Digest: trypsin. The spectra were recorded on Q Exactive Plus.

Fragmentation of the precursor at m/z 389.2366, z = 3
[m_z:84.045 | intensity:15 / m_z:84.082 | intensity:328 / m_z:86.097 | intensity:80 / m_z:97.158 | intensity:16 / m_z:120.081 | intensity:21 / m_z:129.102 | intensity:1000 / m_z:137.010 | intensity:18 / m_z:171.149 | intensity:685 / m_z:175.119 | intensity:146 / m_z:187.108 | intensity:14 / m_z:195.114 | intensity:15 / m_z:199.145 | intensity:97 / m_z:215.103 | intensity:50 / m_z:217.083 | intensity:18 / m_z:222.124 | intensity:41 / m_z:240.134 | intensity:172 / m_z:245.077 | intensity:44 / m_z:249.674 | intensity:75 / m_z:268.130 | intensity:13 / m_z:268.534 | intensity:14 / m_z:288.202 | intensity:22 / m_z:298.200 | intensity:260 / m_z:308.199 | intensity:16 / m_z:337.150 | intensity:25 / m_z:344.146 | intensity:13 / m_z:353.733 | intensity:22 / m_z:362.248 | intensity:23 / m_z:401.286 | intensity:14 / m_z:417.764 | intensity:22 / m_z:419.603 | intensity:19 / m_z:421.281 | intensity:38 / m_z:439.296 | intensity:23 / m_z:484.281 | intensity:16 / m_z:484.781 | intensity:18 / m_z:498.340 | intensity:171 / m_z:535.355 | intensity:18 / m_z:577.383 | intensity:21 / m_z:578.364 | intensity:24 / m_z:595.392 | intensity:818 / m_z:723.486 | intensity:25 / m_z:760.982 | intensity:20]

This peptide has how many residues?
It contains 10 residues.

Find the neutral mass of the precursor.
1164.688 Da, which is the difference m/z − 1.00728 multiplied by 3.

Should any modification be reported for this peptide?
None to report.

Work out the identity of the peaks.
y(1)+ +R 175.119 | y(2)+ +I 288.202 | y(3)+ +I 401.286 | y(4)+ +P 498.340 | y(4)++ 249.674 | y(5)+ +P 595.392 | y(5)++ 298.200 | y(6)+ +K 723.486 | y(6)++ 362.248 | y(8)++ +DE 484.281 | b(2)+ +VV 199.145 | y(5)-NH3+ 578.364 | y(6)-NH3++ 353.733 | y(7)-H2O++ 417.764 | a(2)+ 171.149 | int(VD-CO) 187.108 | int(PP) 195.114 | int(VD) 215.103 | int(DE-CO) 217.083 | int(DE) 245.077 | int(PPI) 308.199 | int(VDE) 344.146 | int(PPII) 421.281 | imm. E-H2O 84.045 | imm. K-NH3 84.082 | imm. L/I 86.097 | y(8)++ M+1 484.781

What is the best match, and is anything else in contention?
VVDEKPPIIR
Assignment confidence: 99%

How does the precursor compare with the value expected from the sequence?
m/z calculated: 389.2362. Resulting error: +1.1 ppm.

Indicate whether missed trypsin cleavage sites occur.
Count: 0.

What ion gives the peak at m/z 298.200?
The ion y(5)++ gives the peak at m/z 298.200; it corresponds to the last 5 residues (PPIIR), charge 2+.

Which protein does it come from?
Apoptotic chromatin condensation inducer in the nucleus (Acin1, E9PST5), residues 320 to 329.